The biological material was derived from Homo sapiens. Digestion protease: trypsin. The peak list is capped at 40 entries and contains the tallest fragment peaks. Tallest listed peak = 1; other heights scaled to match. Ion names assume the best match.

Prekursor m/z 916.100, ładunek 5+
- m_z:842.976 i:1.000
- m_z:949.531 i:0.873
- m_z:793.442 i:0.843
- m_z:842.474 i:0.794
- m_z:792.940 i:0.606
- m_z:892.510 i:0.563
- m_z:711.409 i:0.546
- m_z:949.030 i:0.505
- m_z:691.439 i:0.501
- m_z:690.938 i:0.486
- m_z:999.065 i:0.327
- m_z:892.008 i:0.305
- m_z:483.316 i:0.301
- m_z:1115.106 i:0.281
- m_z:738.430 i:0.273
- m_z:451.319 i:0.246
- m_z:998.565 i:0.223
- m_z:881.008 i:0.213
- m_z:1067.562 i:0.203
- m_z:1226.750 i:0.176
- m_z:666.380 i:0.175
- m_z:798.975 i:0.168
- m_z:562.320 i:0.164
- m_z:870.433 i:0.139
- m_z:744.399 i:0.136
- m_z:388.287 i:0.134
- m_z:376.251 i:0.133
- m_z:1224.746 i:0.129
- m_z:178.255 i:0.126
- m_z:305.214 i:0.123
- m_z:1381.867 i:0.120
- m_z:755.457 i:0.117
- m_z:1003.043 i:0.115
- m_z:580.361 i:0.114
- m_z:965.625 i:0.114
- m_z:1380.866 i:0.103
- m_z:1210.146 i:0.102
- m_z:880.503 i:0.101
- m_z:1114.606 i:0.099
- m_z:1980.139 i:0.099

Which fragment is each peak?
451.319 (y1) | 580.361 (y2) | 738.430 (y4) | 1380.866 (y7) | 690.938 (y7^2) | 755.457 (y8^2) | 798.975 (y9^2) | 880.503 (y10^2) | 965.625 (b3) | 483.316 (b3^2) | 711.409 (b7^2) | 792.940 (b8^2) | 842.474 (b9^2) | 892.008 (b10^2) | 949.030 (b11^2) | 998.565 (b12^2) | 1114.606 (b14-H2O^2) | 1115.106 (b14-NH3^2) | 305.214 (tag ion) | 691.439 (y7^2 iso1) | 793.442 (b8^2 iso1) | 842.976 (b9^2 iso1) | 892.510 (b10^2 iso1) | 949.531 (b11^2 iso1) | 999.065 (b12^2 iso1) | 1381.867 (y7 iso1)

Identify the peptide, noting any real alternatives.
#1 [TMTpro]-DLK[TMTpro]PETEYVVNVYSVVEDEYSEPLK[TMTpro]GTEK[TMTpro], probability 0.99